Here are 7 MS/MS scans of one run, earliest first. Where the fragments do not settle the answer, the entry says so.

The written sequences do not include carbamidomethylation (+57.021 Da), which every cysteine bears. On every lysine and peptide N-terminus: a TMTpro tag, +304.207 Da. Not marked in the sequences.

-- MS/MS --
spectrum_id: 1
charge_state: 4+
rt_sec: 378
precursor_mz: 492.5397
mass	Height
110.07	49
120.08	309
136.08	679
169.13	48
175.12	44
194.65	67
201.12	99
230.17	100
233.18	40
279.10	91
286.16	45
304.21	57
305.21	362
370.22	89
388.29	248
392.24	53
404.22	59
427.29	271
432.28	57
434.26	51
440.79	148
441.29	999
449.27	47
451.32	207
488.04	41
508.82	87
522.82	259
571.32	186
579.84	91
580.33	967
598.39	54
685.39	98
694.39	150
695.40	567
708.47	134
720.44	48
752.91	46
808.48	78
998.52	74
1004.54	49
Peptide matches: {"SGKYDLD[Dehydrated]FK": "90%"}
Modified residues: dehydration on D7
Formula: C73[13C]21H146N14[15N]6O24
Monoisotopic mass: 1966.1345 Da
Precursor mass error: -2.5 ppm
Intensity explained: 68%
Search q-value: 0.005
Residues the ladder does not order: none
Fragment assignments: y1 = 451.32 | y2 = 598.39 | y3 = 695.40 | y4 = 808.48 | b1 = 392.24 | b2 = 449.27 | b3²⁺ = 441.29 | b4²⁺ = 522.82 | b5²⁺ = 580.33 | b7²⁺ = 685.39 | b3-H2O²⁺ = 432.28 | precursor-H2O⁴⁺ = 488.04 | internal YD = 279.10 | imm(F) = 120.08 | imm(Y) = 136.08 | whole tag = 305.21

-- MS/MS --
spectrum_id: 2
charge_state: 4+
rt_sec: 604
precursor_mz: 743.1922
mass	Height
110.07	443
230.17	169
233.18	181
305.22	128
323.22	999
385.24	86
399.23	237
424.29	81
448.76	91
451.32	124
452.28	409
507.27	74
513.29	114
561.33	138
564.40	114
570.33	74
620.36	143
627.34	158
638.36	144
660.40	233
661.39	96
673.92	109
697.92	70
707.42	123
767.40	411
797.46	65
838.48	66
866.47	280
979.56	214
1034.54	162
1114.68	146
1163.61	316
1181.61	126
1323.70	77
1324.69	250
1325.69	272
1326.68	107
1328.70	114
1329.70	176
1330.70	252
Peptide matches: {"QQVHVELDVAKPDLT[Dehydrated]AALK": "50%", "QQVHVELDVAKPD[Dehydrated]LTAALK": "35%"}
Fragment assignments (best match): y1 = 451.32 | y2 = 564.40 | y8 = 1114.68 | b2 = 561.33 | b3 = 660.40 | b4 = 797.46 | b4²⁺ = 399.23 | b5²⁺ = 448.76 | b6²⁺ = 513.29 | b8²⁺ = 627.34 | imm(H) = 110.07 | whole tag = 305.22

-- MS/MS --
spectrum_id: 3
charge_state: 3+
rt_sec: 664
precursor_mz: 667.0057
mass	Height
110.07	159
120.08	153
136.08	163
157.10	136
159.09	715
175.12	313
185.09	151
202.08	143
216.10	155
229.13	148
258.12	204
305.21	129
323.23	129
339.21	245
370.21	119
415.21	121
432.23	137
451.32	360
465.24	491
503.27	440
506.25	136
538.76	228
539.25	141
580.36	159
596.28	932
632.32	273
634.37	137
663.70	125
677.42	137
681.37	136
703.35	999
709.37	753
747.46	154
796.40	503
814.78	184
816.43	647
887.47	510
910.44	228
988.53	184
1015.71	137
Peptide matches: {"CMLSNTTAIAEAWAR": "99%"}
Modified residues: only the fixed ones
Formula: C79[13C]7H140N22[15N]2O26S2
Monoisotopic mass: 1997.9988 Da
Precursor mass error: -1.7 ppm
Intensity explained: 72%
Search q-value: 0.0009
Residues the ladder does not order: W13-A14
Fragment assignments: y1 = 175.12 | y3 = 432.23 | y4 = 503.27 | y5 = 632.32 | y6 = 703.35 | y7 = 816.43 | y8 = 887.47 | y9 = 988.53 | b1 = 465.24 | b2 = 596.28 | b3 = 709.37 | b4 = 796.40 | b5 = 910.44 | y2-NH3 = 229.13 | y3-NH3 = 415.21 | a3 = 681.37 | internal SN = 202.08 | internal NT = 216.10 | internal AW = 258.12 | imm(W) = 159.09 | whole tag = 305.21

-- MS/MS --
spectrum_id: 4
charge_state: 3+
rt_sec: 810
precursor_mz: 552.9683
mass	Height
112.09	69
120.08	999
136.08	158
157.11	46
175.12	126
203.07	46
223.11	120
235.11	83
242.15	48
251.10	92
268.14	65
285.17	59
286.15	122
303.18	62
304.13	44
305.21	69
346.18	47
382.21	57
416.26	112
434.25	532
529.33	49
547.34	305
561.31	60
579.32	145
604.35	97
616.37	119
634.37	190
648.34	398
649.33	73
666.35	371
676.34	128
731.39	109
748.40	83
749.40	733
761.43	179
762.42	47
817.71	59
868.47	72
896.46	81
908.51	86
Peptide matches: {"ELSDFIS[Dehydrated]YLQR": "70%"}
Fragment assignments: y1 = 175.12 | y2 = 303.18 | y3 = 416.26 | y4 = 579.32 | y5 = 648.34 | y6 = 761.43 | y7 = 908.51 | b1 = 434.25 | b2 = 547.34 | b3 = 634.37 | b4 = 749.40 | b5 = 896.46 | y1-H2O = 157.11 | y2-H2O = 285.17 | y2-NH3 = 286.15 | y4-H2O = 561.31 | b2-H2O = 529.33 | b3-H2O = 616.37 | b4-H2O = 731.39 | a5 = 868.47 | internal SD = 203.07 | internal LQ = 242.15 | internal IS[Dehydrated]Y = 346.18 | imm(R-NH3) = 112.09 | imm(F) = 120.08 | imm(Y) = 136.08 | whole tag = 305.21

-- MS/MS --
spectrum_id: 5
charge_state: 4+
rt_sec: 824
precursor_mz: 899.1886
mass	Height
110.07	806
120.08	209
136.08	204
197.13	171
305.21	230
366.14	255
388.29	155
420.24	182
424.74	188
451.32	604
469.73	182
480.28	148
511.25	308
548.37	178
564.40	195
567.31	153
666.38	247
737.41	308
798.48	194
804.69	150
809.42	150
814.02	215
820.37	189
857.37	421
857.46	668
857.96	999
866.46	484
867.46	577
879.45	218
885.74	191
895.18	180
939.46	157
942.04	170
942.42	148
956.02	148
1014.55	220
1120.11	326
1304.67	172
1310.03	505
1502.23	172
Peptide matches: {"DNFQETMEAMHIMGFSHEEILSM[Oxidation]LK picked at isotope +1": "70%", "DNFQETM[Oxidation]EAMHIMGFSHEEILSMLK picked at isotope +1": "5%"}
Fragment assignments (best match): y1 = 451.32 | y2 = 564.40 | b1 = 420.24 | b4 = 809.42 | b18³⁺ = 814.02 | imm(H) = 110.07 | imm(F) = 120.08 | whole tag = 305.21

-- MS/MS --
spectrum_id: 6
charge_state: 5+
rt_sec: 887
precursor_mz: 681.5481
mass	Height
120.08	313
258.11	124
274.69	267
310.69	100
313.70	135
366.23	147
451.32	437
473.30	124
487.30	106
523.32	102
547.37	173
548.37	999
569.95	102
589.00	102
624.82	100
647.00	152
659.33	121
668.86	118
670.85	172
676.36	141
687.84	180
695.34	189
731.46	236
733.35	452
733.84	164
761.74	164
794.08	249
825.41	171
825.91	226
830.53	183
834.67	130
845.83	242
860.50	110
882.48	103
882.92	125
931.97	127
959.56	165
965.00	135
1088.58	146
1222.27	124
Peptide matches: {"AIHYALN[Deamidated]CCGLAGGVEQFISDICPK picked at isotope +1": "45%"}
Fragment assignments: y1 = 451.32 | y2 = 548.37 | y2²⁺ = 274.69 | b3²⁺ = 313.70 | b5 = 860.50 | b6²⁺ = 487.30 | b8²⁺ = 624.82 | b10²⁺ = 733.35 | b12²⁺ = 825.41 | b15²⁺ = 931.97 | internal EQ = 258.11 | imm(F) = 120.08 | b12²⁺ M+1 = 825.91

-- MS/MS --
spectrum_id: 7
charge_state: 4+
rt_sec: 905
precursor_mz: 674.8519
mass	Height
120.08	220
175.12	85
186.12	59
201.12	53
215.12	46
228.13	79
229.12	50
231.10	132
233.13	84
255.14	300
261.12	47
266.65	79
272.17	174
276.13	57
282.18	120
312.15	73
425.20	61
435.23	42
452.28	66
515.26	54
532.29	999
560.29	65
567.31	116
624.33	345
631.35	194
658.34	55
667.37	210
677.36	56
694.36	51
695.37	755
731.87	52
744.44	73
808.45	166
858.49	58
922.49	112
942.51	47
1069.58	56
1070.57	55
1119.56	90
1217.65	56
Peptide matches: {"FDGALN[Ammonia-loss]VDLTEFQTNLVPYPR": "45%"}
Fragment assignments: y1 = 175.12 | y2 = 272.17 | y3 = 435.23 | y4 = 532.29 | y4²⁺ = 266.65 | y5 = 631.35 | y6 = 744.44 | y7 = 858.49 | b1 = 452.28 | b2 = 567.31 | b3 = 624.33 | b4 = 695.37 | b5 = 808.45 | b8 = 1119.56 | y2-NH3 = 255.14 | y4-NH3 = 515.26 | y8-NH3 = 942.51 | y9-H2O = 1069.58 | y9-NH3 = 1070.57 | b4-H2O = 677.36 | a4 = 667.37 | internal DL-CO = 201.12 | internal NL = 228.13 | internal DL = 229.12 | internal TE = 231.10 | internal PY-CO = 233.13 | internal PY = 261.12 | internal FQ = 276.13 | internal LN[Ammonia-loss]VD = 425.20 | imm(F) = 120.08

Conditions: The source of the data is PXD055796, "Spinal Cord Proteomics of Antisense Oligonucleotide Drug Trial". Taxon: Homo sapiens. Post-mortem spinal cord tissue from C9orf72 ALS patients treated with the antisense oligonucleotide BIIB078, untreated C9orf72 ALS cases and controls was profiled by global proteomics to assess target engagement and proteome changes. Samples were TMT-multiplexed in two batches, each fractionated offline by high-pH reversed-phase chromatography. Sample details: run type: fraction series; material: spinal cord tissue; extract: high-pH reversed-phase peptide fraction; fraction: 05. The peptides come from proteins digested with trypsin. Tandem mass spectra were obtained on Orbitrap Astral by means of HCD fragmentation.